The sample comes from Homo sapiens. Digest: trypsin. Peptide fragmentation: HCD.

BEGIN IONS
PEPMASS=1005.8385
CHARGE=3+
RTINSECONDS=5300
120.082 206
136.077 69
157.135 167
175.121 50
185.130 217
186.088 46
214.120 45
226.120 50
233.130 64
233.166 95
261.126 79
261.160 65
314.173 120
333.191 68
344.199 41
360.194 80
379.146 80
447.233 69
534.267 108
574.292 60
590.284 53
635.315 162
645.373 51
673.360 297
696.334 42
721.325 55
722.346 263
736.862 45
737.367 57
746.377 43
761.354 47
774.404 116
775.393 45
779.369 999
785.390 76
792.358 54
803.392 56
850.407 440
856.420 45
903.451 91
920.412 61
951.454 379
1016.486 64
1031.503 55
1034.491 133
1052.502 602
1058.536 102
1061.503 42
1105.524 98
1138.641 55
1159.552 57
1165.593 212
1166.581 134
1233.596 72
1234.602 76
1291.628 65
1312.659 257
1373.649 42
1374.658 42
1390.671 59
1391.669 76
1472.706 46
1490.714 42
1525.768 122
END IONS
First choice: ALEPYVTEMAQGTVGGVFITTAGSTSNGTR (confidence 99%)
Modifications: none
Molecular formula: C129H207N35O46S
Share of listed intensity explained: 82%
Source protein: Transcription factor Dp-1 (TFDP1, Q14186)
Organism: Homo sapiens
Order not shown by the fragments: A1-L2, P4-Y5, G12-T13, G15-V17, G28-T29
Fragment matches: imm(F) = 120.08, imm(Y) = 136.08, a2+ = 157.14, y1+ = 175.12, b2+ = 185.13, int(QG) = 186.09, int(VGG) = 214.12, int(PY-CO) = 233.13, int(FI-CO) = 233.17, int(PY) = 261.13, int(FI) = 261.16, b3+ = 314.17, y3+ = 333.19, int(PYV) = 360.19, y4+ = 447.23, y5+ = 534.27, b5+ = 574.29, int(PYVTE) = 590.28, y6+ = 635.32, b6+ = 673.36, int(PYVTEM) = 721.33, y7+ = 722.35, y8-H2O+ = 761.35, b7+ = 774.40, y8+ = 779.37, y9+ = 850.41, b8+ = 903.45, y10+ = 951.45, b9-H2O+ = 1016.49, b9+ = 1034.49, y11+ = 1052.50, b10+ = 1105.52, y12+ = 1165.59, b11+ = 1233.60, b11+ 13C = 1234.60, y13+ = 1312.66, b13-H2O+ = 1373.65, b13-H2O+ 13C = 1374.66, b13+ = 1391.67, y16+ = 1525.77